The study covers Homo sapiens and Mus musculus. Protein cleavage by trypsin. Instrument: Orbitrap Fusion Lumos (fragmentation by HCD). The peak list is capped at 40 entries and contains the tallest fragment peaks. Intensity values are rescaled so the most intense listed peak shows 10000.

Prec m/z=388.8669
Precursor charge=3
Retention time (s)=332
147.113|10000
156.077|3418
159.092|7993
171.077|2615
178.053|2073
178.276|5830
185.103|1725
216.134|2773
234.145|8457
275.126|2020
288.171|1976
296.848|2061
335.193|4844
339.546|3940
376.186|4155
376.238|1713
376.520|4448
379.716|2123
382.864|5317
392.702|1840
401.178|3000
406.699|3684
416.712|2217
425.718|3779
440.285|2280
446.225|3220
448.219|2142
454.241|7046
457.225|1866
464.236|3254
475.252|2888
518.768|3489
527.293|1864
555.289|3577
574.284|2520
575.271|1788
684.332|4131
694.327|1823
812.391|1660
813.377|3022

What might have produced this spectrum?
1. QSVRTEETSK (prob. 99%)

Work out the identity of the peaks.
147.113: y1+; 216.134: y2-H2O+; 234.145: y2+; 335.193: y3+; 382.864: prec-H2O+++; 406.699: b7-H2O++; 416.712: y7-H2O++; 425.718: y7++; 446.225: y4-H2O+; 454.241: b4-NH3+; 457.225: b8-H2O++; 464.236: y4+; 475.252: y8++; 518.768: y9++; 555.289: b5-NH3+; 575.271: y5-H2O+; 684.332: b6-NH3+; 694.327: y6+; 812.391: b7-H2O+; 813.377: b7-NH3+

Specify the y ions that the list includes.
y1, y2, y3, y4, y6, y7, y8 and y9.

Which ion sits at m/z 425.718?
m/z: 425.718 | Ion: y7++ | Description: the last 7 residues (RTEETSK), charge 2+